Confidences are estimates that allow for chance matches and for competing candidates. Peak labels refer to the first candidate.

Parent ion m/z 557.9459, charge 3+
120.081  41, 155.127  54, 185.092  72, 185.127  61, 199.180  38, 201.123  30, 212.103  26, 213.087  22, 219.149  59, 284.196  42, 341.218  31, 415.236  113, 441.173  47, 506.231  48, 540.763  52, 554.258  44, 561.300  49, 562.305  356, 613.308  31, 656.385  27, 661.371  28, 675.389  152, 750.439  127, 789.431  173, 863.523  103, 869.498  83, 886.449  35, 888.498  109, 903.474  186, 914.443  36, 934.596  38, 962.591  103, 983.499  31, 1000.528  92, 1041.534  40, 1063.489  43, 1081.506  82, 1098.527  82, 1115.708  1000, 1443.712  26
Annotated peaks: 185.127 -> y1 +R(+10) | 613.308 -> y4 +HQY | 1041.534 -> y8 | 1443.712 -> y12 | 562.305 -> y9-17^2+ | 201.123 -> a2
Candidate: VESTDVSDLLHQYR(+10)
Probability correct: 75%
Neutral mass: 1670.816 Da

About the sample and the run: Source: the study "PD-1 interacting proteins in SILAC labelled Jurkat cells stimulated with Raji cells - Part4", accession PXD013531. The sample was prepared from Homo sapiens. Sample details: strain: Jurkat T cells with heavy-labelled Raji B cells; material: PD-1-OST affinity-purified complexes from cell lysate; extract: Strep-Tactin affinity purification. The protein sample was treated with trypsin for digestion. Measured on Orbitrap Fusion Lumos. Where isotope peaks gave a fragment's charge, it was converted to its singly charged m/z.